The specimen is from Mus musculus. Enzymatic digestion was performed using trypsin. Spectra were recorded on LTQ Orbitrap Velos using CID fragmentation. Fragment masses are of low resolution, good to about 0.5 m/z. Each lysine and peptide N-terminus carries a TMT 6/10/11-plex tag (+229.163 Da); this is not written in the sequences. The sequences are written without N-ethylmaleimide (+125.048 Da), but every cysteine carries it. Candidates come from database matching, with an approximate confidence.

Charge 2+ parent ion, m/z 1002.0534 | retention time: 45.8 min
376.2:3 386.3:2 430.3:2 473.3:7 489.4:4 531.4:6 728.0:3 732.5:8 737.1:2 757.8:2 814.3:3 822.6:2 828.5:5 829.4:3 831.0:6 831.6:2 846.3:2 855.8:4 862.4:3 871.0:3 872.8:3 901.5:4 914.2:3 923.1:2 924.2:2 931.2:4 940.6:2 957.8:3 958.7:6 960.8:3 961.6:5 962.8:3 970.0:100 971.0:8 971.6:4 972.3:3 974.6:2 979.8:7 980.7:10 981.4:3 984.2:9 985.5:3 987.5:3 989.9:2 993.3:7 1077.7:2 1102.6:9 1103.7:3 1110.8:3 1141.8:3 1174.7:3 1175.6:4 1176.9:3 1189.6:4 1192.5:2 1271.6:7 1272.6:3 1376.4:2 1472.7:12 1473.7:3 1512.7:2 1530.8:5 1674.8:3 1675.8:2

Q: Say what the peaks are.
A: 376.2: y1, 473.3: y2, 732.5: y5, 1102.6: y9, 1189.6: y10, 1472.7: y12, 1674.8: y14, 430.3: b2, 531.4: b3, 901.5: b6, 1271.6: b10, 1530.8: b13, 987.5: y8-18, 980.7: b7-18, 1512.7: b13-18, 1103.7: y9 isotope, 1272.6: b10 isotope, 1473.7: y12 isotope, 1675.8: y14 isotope

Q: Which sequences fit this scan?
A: VTTPWSPASDATSPK [99%]

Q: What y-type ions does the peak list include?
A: y1, y2, y5, y9, y10, y12 and y14.

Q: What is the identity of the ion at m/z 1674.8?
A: The signal at m/z 1674.8 corresponds to y14, namely the last 14 residues (TTPWSPASDATSPK), charge 1+.

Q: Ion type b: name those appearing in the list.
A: b2, b3, b6, b10 and b13.